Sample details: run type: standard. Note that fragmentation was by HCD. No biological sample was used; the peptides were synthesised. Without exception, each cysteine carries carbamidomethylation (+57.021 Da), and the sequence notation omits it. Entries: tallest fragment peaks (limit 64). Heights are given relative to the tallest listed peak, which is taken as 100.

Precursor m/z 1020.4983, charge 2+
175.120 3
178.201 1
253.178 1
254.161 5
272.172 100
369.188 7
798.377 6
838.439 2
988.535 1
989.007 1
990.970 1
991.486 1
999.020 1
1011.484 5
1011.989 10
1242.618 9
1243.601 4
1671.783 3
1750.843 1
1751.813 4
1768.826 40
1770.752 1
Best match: RPDNILEFAADYFTDPR
Confidence: strong
Next best: n/a
Modified residues: none
Molecular formula: C92H134N24O29
Monoisotopic mass: 2038.9749 Da
Precursor error: +3.5 ppm
Order not fixed by the main ion series: R1-P2, N4-E7, F8-D11, Y12-D15
Interpreted peaks:
175.120 y1
272.172 y2
798.377 y6
1671.783 y14
254.161 b2
369.188 b3
838.439 b7
1242.618 b11
1768.826 b15
1751.813 b15-NH3
1011.484 parent-H2O++
1011.989 parent-NH3++